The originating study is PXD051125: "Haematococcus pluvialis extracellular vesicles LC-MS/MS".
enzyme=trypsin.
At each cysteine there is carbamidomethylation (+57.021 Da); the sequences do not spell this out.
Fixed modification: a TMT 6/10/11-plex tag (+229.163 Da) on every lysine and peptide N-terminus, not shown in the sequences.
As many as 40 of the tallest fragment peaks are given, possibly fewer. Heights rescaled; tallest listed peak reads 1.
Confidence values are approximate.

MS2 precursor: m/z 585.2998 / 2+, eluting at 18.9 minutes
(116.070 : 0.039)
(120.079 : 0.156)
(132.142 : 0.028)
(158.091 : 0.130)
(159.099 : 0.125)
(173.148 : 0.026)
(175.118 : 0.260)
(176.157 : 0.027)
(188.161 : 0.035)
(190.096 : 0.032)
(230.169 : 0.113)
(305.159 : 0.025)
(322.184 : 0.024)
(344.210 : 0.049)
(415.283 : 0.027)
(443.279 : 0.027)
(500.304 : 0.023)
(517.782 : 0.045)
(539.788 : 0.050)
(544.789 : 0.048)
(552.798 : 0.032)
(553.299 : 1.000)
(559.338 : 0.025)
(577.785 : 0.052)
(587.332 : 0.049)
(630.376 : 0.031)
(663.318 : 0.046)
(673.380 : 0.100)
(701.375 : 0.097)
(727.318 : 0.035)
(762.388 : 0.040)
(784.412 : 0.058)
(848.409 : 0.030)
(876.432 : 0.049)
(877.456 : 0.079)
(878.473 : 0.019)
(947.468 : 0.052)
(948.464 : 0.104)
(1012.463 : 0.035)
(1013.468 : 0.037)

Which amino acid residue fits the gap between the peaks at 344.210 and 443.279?
Delta = 99.069; match: valine (V) (residue mass 99.068).

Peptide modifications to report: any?
Yes (oxidation on M6).

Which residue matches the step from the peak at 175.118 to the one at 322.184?
The two peaks differ by 147.066; this matches phenylalanine (F), residue mass 147.068.

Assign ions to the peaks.
m/z 553.299: precursor-CH4SO++
m/z 175.118: y_1+
m/z 120.079: imm(F)
m/z 158.091: y_1-NH3+
m/z 230.169: cleaved tag
m/z 673.380: a_5+
m/z 701.375: b_5+
m/z 784.412: b_6-CH4SO+
m/z 344.210: b_1+
m/z 587.332: b_4+
m/z 663.318: y_6-CH4SO+
m/z 762.388: y_7-CH4SO+
m/z 727.318: y_6+
m/z 848.409: b_6+
m/z 443.279: b_2+
m/z 415.283: a_2+
m/z 305.159: y_2-NH3+
m/z 559.338: a_4+
m/z 322.184: y_2+
m/z 500.304: b_3+

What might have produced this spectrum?
1. NVGSNM(ox)FR (very strong, 99%)

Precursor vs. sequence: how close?
Calculated m/z 585.3004 implies an error of -1.0 ppm.

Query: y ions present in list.
y1, y2 and y6.

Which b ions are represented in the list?
b1, b2, b3, b4, b5 and b6.